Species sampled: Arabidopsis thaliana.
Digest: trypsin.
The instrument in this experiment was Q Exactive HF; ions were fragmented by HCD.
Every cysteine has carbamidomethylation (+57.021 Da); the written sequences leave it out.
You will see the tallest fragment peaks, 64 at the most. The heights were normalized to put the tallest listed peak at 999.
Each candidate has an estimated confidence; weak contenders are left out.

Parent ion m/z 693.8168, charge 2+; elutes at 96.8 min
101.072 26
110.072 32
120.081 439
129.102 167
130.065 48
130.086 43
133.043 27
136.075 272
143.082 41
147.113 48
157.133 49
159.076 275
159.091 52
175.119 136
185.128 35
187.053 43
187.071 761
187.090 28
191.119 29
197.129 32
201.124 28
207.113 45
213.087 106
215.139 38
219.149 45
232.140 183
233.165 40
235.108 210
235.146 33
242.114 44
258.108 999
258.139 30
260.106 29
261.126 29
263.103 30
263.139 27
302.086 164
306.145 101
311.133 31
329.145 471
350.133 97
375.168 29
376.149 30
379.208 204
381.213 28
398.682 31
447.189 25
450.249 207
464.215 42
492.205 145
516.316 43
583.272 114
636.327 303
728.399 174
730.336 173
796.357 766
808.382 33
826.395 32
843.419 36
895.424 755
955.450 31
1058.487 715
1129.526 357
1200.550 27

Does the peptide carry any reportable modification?
No modifications to list.

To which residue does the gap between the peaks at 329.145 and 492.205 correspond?
Measured gap 163.060 versus residue mass 163.063: a match to tyrosine (Y).

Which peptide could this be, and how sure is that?
#1 DAAAYVCWAFGR	0.99

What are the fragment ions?
b3 = 258.108 | y6 = 796.357 | b2 = 187.071 | y7 = 895.424 | y8 = 1058.487 | b4 = 329.145 | imm(F) = 120.081 | y9 = 1129.526 | y5 = 636.327 | a2 = 159.076 | imm(Y) = 136.075 | AY internal = 235.108 | y4 = 450.249 | y3 = 379.208 | y2 = 232.140 | b5 = 492.205 | y1 = 175.119 | AAY internal = 306.145 | imm(W) = 159.091 | AY-CO internal = 207.113 | a5 = 464.215 | AA internal = 143.082 | YV-CO internal = 235.146 | b4-H2O = 311.133 | y6(2+) = 398.682 | VC internal = 260.106 | imm(C(cam)) = 133.043 | YV internal = 263.139